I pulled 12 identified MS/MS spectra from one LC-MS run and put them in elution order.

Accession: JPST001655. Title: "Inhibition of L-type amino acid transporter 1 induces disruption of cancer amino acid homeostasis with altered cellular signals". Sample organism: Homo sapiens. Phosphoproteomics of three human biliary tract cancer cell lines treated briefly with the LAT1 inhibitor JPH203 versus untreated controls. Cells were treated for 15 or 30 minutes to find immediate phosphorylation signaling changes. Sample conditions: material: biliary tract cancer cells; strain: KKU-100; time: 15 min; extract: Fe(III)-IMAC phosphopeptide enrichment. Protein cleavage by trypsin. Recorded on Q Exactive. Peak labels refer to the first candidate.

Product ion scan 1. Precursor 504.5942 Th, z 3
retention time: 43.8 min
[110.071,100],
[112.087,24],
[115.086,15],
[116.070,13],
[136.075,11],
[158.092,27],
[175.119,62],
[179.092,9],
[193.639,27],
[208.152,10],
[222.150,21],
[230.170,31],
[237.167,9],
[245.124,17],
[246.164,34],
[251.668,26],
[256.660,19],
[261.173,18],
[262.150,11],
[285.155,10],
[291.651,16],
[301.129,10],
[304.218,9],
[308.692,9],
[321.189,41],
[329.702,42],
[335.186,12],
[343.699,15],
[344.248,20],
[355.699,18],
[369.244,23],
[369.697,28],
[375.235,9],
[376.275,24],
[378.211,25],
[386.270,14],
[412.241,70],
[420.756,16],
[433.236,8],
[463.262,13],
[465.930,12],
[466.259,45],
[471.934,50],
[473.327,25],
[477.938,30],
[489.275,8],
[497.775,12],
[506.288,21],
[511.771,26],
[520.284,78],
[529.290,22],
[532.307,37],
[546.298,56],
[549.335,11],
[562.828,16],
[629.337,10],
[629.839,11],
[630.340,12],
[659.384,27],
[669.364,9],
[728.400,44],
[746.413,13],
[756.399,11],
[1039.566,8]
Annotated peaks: y1 +R 175.119; y2 +S 262.150; y3 +I 375.235; y4 +N 489.275; y5 +G 546.298; y6 +L 659.384; b1 +[TMT6plex]-R 386.270; b1++ 193.639; b2 +Y 549.335; b3++ +H 343.699; y1-NH3 158.092; y2-NH3 245.124; y6-H2O++ 321.189; y7-H3PO4 728.400; y8-H3PO4++ 433.236; b2-NH3 532.307; b3-NH3 669.364; b3-NH3++ 335.186; b4-H3PO4++ 378.211; b6-H3PO4++ 463.262; b7-H3PO4 1039.566; b7-H3PO4++ 520.284; precursor-H3PO4+++ 471.934; int(LGN) 285.155; int(YH) 301.129; immonium H 110.071; immonium R-NH3 112.087; immonium Y 136.075; cleaved tag 230.170
Top hit: [TMT6plex]-RYHS[Phospho]LGNISR
Confidence in the match: very high, 99%
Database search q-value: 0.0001
Order not shown by the fragments: none

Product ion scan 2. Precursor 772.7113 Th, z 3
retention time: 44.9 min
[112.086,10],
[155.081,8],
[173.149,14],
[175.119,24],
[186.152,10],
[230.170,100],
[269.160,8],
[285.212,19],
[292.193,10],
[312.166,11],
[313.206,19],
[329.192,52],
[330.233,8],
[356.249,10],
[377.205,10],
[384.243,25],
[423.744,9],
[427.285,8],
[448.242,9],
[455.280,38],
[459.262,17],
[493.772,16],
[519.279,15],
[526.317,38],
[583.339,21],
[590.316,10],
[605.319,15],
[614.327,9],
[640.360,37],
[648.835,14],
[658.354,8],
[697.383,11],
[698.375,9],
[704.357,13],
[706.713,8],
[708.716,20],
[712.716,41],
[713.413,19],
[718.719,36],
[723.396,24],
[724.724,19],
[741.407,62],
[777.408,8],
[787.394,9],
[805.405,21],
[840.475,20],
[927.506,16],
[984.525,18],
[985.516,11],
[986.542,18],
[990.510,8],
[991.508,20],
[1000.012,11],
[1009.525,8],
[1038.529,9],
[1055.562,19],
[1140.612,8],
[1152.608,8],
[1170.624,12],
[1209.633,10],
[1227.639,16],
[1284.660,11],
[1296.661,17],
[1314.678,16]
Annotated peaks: y1 +R 175.119; y3 +PG 329.192; y5++ +C[Carbamidomethyl]K[TMT6plex] 423.744; y6++ +A 459.262; b1 +[TMT6plex]-M[Oxidation] 377.205; b2 +A 448.242; b3 +A 519.279; b4 +A 590.316; b6 +GG 704.357; b7 +T 805.405; b9 +VS 991.508; y3-NH3 312.166; y7-H3PO4 986.542; y7-H3PO4++ 493.772; y9-H3PO4 1170.624; y10-H3PO4 1227.639; y10-H3PO4++ 614.327; y11-H3PO4 1314.678; b2-CH4SO 384.243; b3-CH4SO 455.280; b4-CH4SO 526.317; b5-CH4SO 583.339; b6-CH4SO 640.360; b7-CH4SO 741.407; b7-H2O 787.394; b8-CH4SO 840.475; b9-CH4SO 927.506; b10-CH4SO 984.525; a7 777.408; immonium R-NH3 112.086; cleaved tag 230.170
Top hit: [TMT6plex]-M[Oxidation]AAAGGTVSGPSS[Phospho]AC[Carbamidomethyl]K[TMT6plex]PGR
Confidence in the match: high, 95%
Order not shown by the fragments: V8-S9, G10-S13, C15-K16, P17-G18

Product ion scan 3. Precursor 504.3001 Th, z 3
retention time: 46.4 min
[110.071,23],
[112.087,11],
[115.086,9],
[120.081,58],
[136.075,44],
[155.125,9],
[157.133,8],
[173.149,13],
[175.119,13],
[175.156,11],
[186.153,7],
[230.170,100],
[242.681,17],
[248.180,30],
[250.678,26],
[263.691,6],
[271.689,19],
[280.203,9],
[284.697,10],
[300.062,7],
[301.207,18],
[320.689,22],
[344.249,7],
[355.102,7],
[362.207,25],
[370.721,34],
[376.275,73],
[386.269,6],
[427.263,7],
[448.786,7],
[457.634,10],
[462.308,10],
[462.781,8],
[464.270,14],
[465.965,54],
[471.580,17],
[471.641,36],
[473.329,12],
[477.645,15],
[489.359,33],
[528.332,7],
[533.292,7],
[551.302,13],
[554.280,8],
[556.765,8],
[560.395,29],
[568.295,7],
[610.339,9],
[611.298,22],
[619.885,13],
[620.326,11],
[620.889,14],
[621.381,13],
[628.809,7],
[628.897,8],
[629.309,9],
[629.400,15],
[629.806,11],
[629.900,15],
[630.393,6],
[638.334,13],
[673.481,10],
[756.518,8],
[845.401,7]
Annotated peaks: y1 +K[TMT6plex] 376.275; y2 +I 489.359; y3 +A 560.395; y4 +L 673.481; b1 +[TMT6plex]-R 386.269; b2++ +R 271.689; y5-H3PO4 756.518; b3-NH3++ 320.689; b4-H3PO4++ 370.721; b5-H3PO4++ 427.263; b6-H3PO4++ 462.781; a3 629.400; precursor-H3PO4+++ 471.641; immonium R-NH3 112.087; cleaved tag 230.170
Top hit: [TMT6plex]-RRDT[Phospho]LAIK[TMT6plex]
Confidence in the match: very high, 99%
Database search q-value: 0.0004
Order not shown by the fragments: D3-T4

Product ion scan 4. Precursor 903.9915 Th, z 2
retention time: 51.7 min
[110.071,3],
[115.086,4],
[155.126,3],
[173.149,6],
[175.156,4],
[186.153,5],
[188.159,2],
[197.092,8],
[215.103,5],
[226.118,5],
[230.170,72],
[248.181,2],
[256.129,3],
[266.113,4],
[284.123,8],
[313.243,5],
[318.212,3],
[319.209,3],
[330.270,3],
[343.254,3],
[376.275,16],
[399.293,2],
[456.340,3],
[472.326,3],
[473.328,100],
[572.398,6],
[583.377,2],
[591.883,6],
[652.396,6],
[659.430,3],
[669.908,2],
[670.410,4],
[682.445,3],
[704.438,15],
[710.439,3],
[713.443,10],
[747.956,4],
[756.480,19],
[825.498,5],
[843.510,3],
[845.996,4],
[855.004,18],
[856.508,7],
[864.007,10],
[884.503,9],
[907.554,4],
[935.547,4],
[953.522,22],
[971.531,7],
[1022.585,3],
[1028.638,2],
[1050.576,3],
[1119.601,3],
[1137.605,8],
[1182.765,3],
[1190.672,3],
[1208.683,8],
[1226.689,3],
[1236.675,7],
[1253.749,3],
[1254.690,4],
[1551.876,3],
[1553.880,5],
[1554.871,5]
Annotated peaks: y1 +K[TMT6plex] 376.275; y2 +P 473.328; y3 +V 572.398; y4 +S 659.430; y5 +P 756.480; b2 +[Acetyl]-AT 215.103; b6 884.503; y6-H3PO4 825.498; y7-H3PO4 1182.765; y7-H3PO4++ 591.883; y9-H3PO4++ 704.438; y10-H3PO4++ 747.956; b2-H2O 197.092; b3-H2O 284.123; b7-H3PO4 953.522; b8-H3PO4 1050.576; b9-H3PO4 1137.605; b10-H3PO4 1236.675; a6 856.508; precursor-H3PO4++ 855.004; int(PQ) 226.118; int(PQK[TMT6plex]) 583.377; int(SPQK[TMT6plex]) 670.410; cleaved tag 230.170
Top hit: [Acetyl]-ATSPQK[TMT6plex]S[Phospho]PSVPK[TMT6plex]
Confidence in the match: very high, 99%
Order not shown by the fragments: A1-T2, S3-K6

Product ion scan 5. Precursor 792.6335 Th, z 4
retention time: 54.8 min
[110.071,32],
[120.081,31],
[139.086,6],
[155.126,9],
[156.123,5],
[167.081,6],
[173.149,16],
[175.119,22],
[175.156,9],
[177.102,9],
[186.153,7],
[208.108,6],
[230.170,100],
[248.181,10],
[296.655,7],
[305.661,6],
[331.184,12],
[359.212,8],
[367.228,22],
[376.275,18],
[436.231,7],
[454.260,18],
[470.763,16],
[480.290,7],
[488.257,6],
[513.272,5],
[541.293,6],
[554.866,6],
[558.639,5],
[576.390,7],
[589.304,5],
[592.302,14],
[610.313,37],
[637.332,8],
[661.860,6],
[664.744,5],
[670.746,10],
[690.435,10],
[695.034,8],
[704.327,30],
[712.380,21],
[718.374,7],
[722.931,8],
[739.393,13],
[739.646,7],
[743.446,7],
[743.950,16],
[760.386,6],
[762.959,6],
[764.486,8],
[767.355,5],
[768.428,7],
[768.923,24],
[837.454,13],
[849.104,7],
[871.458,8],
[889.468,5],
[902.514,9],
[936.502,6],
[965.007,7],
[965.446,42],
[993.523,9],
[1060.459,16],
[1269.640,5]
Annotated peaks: y1 +R 175.119; y7 767.355; y9 +PT 965.446; y10++ +K[TMT6plex] 661.860; y11++ +T 712.380; y12++ +L 768.923; y13++ +H 837.454; y13+++ 558.639; y15++ +PT 936.502; y16++ +G 965.007; y17++ +G 993.523; y18+++ +P 695.034; b1 +[TMT6plex]-H 367.228; b2 +S 454.260; b3 +S 541.293; b4-H3PO4 610.313; b4-H3PO4++ 305.661; immonium H 110.071; cleaved tag 230.170
Top hit: [TMT6plex]-HSSS[Phospho]PLS[Phospho]PGGPTHLTK[TMT6plex]PTTTSSSER
Confidence in the match: very high, 98%
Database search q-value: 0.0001
Order not shown by the fragments: S4-S7, P11-T12, P17-T18, T19-E24

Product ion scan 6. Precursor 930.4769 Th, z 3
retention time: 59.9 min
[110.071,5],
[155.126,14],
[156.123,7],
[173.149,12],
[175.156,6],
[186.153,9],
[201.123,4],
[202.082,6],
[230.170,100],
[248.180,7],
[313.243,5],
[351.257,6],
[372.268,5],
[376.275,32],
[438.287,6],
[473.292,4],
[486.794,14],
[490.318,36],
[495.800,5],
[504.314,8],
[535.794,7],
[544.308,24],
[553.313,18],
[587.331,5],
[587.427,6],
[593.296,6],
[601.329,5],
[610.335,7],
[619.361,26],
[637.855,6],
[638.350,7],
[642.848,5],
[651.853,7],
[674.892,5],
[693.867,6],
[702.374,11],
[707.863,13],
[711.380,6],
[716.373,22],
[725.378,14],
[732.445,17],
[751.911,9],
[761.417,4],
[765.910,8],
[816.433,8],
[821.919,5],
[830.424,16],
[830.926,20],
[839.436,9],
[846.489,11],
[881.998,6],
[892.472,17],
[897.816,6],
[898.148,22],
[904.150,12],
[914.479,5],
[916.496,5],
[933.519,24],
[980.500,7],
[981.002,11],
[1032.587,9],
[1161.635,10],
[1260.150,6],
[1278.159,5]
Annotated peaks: y1 +K[TMT6plex] 376.275; y2 +N 490.318; y3 +E 619.361; y4 +L 732.445; y5 +N 846.489; y6 +S 933.519; y7 +V 1032.587; y8 +E 1161.635; b1 +[TMT6plex]-K[TMT6plex] 587.427; b2++ +R 372.268; b5++ +C[Carbamidomethyl]S[Phospho]D 593.296; y2-NH3 473.292; y6-NH3 916.496; b4-H3PO4++ 486.794; b5-H3PO4++ 544.308; b6-H3PO4++ 601.329; b7-H3PO4++ 651.853; b8-H3PO4++ 716.373; b9-H3PO4++ 765.910; b10-H3PO4++ 830.424; b13-H3PO4++ 980.500; precursor-H3PO4+++ 897.816; int(SN) 202.082; cleaved tag 230.170; b10-H3PO4++ 13C 830.926; b13-H3PO4++ 13C 981.002
Top hit: [TMT6plex]-K[TMT6plex]RC[Carbamidomethyl]S[Phospho]DNTEVEVSNLENK[TMT6plex]
Confidence in the match: high, 90%
Other possibilities: [TMT6plex]-K[TMT6plex]RC[Carbamidomethyl]SDNT[Phospho]EVEVSNLENK[TMT6plex] - very low, 5%
Localization is not certain.
Order not shown by the fragments: C3-D5, N6-V9

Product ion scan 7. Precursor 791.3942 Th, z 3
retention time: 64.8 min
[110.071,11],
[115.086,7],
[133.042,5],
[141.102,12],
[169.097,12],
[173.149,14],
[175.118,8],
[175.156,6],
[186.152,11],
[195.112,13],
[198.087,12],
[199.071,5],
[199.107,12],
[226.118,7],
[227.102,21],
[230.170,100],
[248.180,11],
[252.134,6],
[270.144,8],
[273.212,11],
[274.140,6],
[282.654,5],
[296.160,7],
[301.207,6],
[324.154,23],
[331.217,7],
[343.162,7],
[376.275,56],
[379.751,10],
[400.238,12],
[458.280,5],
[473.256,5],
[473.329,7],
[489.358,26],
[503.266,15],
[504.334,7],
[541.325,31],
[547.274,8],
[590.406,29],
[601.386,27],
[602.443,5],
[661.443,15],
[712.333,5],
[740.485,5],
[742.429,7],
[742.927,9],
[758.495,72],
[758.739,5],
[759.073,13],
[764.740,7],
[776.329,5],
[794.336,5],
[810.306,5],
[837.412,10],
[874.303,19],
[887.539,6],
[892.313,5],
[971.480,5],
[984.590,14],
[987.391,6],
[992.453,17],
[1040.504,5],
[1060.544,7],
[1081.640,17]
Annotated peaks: y1 +K[TMT6plex] 376.275; y2 +L 489.358; y3 +T 590.406; y4 +A 661.443; y5 +P 758.495; y5++ 379.751; y6 +E 887.539; y7 +P 984.590; y8 +P 1081.640; y8++ 541.325; b1 +[TMT6plex]-T 331.217; b5 892.313; y5-H2O 740.485; b2-H3PO4 400.238; b3-H3PO4 547.274; b5-H3PO4 794.336; b5-H2O 874.303; b6-H2O 987.391; int(AP-CO) 141.102; int(AP) 169.097; int(PP) 195.112; int(PE-CO) 199.107; int(PE) 227.102; int(PAT-H2O) 252.134; int(PAT) 270.144; int(PPE) 324.154; immonium C(cam) 133.042; cleaved tag 230.170
Top hit: [TMT6plex]-TS[Phospho]M[Oxidation]C[Carbamidomethyl]SIQSAPPEPATLK[TMT6plex]
Confidence in the match: very high, 98%
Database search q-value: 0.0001
Order not shown by the fragments: S2-S5, I6-A9

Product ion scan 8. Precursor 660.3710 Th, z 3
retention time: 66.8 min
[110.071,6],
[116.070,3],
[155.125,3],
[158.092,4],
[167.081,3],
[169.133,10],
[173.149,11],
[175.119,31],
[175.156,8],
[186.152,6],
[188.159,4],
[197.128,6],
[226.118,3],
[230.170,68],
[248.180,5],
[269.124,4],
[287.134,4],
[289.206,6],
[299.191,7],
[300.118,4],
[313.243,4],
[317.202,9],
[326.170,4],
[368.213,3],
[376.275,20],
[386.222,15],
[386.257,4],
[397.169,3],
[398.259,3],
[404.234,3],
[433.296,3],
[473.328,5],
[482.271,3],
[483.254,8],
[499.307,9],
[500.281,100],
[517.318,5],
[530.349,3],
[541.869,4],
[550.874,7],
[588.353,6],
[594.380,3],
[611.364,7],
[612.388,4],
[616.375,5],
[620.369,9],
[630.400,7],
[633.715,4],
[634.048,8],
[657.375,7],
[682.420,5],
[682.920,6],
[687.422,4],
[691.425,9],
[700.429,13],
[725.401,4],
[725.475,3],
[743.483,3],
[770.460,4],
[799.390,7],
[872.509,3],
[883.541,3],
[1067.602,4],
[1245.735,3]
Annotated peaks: y1 +R 175.119; y4 +PVE 500.281; b1 +[TMT6plex]-S 317.202; b2 +S 404.234; b3 +I 517.318; b4 +I 630.400; b5 +I 743.483; b6++ +K[TMT6plex] 550.874; y1-NH3 158.092; y2-NH3 287.134; y4-H2O 482.271; y4-NH3 483.254; b2-H2O 386.222; b3-H2O 499.307; b4-H2O 612.388; b5-H2O 725.475; b6-H2O++ 541.869; b9-H3PO4++ 691.425; a1 289.206; int(PV-CO) 169.133; int(PV) 197.128; int(PVE) 326.170; cleaved tag 230.170
Top hit: [TMT6plex]-SSIIIK[TMT6plex]PS[Phospho]DPVER
Confidence in the match: high, 95%
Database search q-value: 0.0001
Order not shown by the fragments: P7-D9, P10-E12

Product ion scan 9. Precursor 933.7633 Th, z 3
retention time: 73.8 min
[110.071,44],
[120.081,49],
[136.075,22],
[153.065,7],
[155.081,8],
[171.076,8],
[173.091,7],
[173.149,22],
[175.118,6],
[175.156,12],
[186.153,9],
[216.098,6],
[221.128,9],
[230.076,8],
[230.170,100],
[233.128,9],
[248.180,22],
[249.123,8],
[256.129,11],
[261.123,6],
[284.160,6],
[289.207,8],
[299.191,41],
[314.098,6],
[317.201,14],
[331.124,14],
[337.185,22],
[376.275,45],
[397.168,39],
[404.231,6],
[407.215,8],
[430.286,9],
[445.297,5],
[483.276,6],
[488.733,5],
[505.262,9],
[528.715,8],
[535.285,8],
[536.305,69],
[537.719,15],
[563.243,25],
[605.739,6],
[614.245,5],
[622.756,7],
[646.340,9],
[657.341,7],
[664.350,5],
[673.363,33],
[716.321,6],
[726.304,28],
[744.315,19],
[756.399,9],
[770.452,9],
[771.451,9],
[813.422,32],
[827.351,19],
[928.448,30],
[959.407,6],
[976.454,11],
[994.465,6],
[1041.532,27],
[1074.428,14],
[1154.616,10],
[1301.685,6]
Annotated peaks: y1 +K[TMT6plex] 376.275; y2 +C[Carbamidomethyl] 536.305; y3 +H 673.363; y3++ 337.185; b1 +[TMT6plex]-S[Phospho] 397.168; b4 +PSY 744.315; b6 +TN 959.407; b7 +D 1074.428; y4-CH4SO 756.399; y5-CH4SO 813.422; y6-CH4SO 928.448; y7-CH4SO 1041.532; y8-CH4SO 1154.616; y9-CH4SO 1301.685; b3-H3PO4 483.276; b3-H2O 563.243; b4-H3PO4 646.340; b4-H2O 726.304; b5-H2O 827.351; b7-H3PO4 976.454; a4 716.321; int(TA-H2O) 155.081; int(TA) 173.091; int(TN) 216.098; int(TF-CO) 221.128; int(ND) 230.076; int(TF) 249.123; int(TND) 331.124; immonium H 110.071; immonium F 120.081; immonium Y 136.075; cleaved tag 230.170
Top hit: [TMT6plex]-S[Phospho]PSYTNDSTATFIIDGM[Oxidation]HC[Carbamidomethyl]K[TMT6plex]
Confidence in the match: high, 90%
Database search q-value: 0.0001
Order not shown by the fragments: P2-Y4, T5-N6, S8-M17

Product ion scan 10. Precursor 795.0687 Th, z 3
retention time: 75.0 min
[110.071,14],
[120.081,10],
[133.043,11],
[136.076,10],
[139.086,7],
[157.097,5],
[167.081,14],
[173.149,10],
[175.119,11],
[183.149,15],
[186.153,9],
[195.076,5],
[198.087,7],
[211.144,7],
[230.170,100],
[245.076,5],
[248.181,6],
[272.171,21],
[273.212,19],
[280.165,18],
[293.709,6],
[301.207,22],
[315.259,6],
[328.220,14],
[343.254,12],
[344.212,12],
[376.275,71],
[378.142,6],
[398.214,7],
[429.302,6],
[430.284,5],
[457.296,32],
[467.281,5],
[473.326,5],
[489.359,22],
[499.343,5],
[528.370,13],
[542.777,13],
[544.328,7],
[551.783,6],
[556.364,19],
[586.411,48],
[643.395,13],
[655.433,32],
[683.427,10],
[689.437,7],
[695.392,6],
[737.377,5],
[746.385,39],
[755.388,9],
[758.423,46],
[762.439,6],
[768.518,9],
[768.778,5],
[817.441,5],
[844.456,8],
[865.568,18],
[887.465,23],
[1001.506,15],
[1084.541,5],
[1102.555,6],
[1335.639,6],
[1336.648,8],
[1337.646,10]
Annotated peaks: y1 +K[TMT6plex] 376.275; y2 +I 489.359; y3 +P 586.411; y3++ 293.709; b1 +[TMT6plex]-L 343.254; b2 +N 457.296; b3 +V 556.364; b4 +S 643.395; b5 +D 758.423; b6 +E 887.465; b7 +N 1001.506; b8 +T 1102.555; y4-H3PO4 655.433; y4-H3PO4++ 328.220; y5-H3PO4 768.518; y6-H3PO4 865.568; b8-H2O 1084.541; a1 315.259; a2 429.302; a3 528.370; int(PL-CO) 183.149; int(PL) 211.144; int(DE) 245.076; int(PLS[Phospho]) 378.142; immonium C(cam) 133.043; cleaved tag 230.170
Top hit: [TMT6plex]-LNVSDENTASC[Carbamidomethyl]PLS[Phospho]PIK[TMT6plex]
Confidence in the match: very high, 99%
Order not shown by the fragments: A9-S14

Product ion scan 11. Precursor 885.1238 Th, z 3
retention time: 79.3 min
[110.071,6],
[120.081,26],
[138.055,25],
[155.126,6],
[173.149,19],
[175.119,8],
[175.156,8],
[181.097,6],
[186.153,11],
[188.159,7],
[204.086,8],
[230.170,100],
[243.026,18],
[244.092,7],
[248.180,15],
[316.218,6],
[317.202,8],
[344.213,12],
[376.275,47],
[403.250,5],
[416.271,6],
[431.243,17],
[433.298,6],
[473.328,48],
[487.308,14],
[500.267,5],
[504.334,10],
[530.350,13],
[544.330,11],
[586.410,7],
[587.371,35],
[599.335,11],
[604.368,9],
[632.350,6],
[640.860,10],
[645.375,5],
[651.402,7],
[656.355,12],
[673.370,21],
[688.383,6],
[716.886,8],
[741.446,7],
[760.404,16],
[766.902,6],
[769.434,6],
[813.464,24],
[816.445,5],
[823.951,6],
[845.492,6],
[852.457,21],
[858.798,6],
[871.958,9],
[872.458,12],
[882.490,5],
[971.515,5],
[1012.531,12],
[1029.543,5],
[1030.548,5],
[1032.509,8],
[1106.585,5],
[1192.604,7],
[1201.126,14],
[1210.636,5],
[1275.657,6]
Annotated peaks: y1 +K[TMT6plex] 376.275; y2 +G 433.298; y3 +P 530.350; y4 +G 587.371; y6 +PE 813.464; b1 +[TMT6plex]-N 344.213; b2 +S 431.243; b3 +L 544.330; b4 +E 673.370; b5 +S 760.404; b10 1275.657; y2-NH3 416.271; y7-H3PO4 882.490; y10-H3PO4++ 640.860; y19-H3PO4++ 1106.585; b8-H2O 1029.543; b14-H3PO4++ 871.958; a1 316.218; a2 403.250; a4 645.375; precursor-H3PO4+++ 852.457; cleaved tag 230.170; b14-H3PO4++ 13C 872.458; b8-H2O 13C 1030.548
Top hit: [TMT6plex]-NSLESISSIDRELS[Phospho]PEGPGK[TMT6plex]
Confidence in the match: very high, 98%
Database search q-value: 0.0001
Order not shown by the fragments: I6-D10, R11-S14, P15-E16

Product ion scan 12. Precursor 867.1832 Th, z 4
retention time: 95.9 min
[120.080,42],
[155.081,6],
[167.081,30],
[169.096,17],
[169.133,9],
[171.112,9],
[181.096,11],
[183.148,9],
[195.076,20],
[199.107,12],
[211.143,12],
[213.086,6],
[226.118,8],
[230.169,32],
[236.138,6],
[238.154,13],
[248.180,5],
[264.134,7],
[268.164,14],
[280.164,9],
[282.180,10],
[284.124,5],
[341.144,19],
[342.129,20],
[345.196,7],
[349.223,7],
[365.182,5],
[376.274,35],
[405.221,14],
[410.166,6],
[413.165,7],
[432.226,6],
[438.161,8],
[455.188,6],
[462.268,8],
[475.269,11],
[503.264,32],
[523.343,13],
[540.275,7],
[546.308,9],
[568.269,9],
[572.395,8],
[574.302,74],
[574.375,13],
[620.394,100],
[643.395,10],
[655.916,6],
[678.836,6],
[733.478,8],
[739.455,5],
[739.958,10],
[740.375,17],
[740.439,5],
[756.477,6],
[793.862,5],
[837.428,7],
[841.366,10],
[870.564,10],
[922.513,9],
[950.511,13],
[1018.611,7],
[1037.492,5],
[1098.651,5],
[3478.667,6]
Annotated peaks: y1 +K[TMT6plex] 376.274; y2 +F 523.343; y3 +P 620.394; y4 +I 733.478; y7 +PTS 1018.611; b1 +[TMT6plex]-D 345.196; b2 +S 432.226; b3 +A 503.264; b4 +A 574.302; y12-H3PO4++ 740.439; b6-H3PO4 740.375; b7-H3PO4 837.428; b8-H3PO4 950.511; a3 475.269; a4 546.308; int(PG) 155.081; int(AP) 169.096; int(PT-CO) 171.112; int(PT-H2O) 181.096; int(PI-CO) 183.148; int(PT) 199.107; int(PI) 211.143; int(DP) 213.086; int(PGA) 226.118; int(IPG) 268.164; int(ADP) 284.124; int(PGAD) 341.144; int(PGADN) 455.188; int(PGADNL) 568.269; immonium F 120.080; cleaved tag 230.169
Top hit: [TMT6plex]-DSAAPS[Phospho]PIPGADNLSADPVVS[Phospho]PPTSIPFK[TMT6plex]
Confidence in the match: high, 85%
Other possibilities: [TMT6plex]-DSAAPS[Phospho]PIPGADNLS[Phospho]ADPVVSPPTSIPFK[TMT6plex] - very low, 5%
Localization is not certain.
Order not shown by the fragments: P5-P22, P23-S25